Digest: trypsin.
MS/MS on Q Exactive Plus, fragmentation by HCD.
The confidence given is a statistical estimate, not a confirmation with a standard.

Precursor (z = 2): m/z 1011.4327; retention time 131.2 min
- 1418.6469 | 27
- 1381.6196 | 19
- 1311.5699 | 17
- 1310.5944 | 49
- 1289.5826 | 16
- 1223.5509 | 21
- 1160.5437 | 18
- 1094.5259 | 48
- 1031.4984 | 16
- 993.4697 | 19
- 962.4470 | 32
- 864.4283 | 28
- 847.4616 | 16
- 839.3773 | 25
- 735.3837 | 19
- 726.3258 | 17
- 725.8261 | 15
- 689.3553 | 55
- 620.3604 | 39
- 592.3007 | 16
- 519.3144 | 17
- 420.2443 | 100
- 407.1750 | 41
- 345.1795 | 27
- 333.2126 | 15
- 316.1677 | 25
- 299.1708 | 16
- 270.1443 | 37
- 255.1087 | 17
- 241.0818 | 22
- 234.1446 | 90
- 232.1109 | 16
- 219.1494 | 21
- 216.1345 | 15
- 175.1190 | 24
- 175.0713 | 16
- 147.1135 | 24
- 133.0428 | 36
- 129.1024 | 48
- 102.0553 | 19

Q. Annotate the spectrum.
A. {"175.1190": "y1", "847.4616": "y7", "407.1750": "b3", "1031.4984": "y9-H3PO4", "1160.5437": "y10-H3PO4", "1289.5826": "y11-H3PO4", "1418.6469": "y12-H3PO4", "839.3773": "y14-H3PO4²⁺", "219.1494": "a2", "962.4470": "prec-H3PO4²⁺", "102.0553": "imm E", "133.0428": "imm C(cam)"}

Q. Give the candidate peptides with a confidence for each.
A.
* VFC(cam)VEEEDS(ph)ESSLQKR | highly likely, 90%

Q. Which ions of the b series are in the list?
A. b3.

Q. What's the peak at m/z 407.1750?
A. m/z 407.1750 is b3: the first 3 residues (VFC), charge 1+.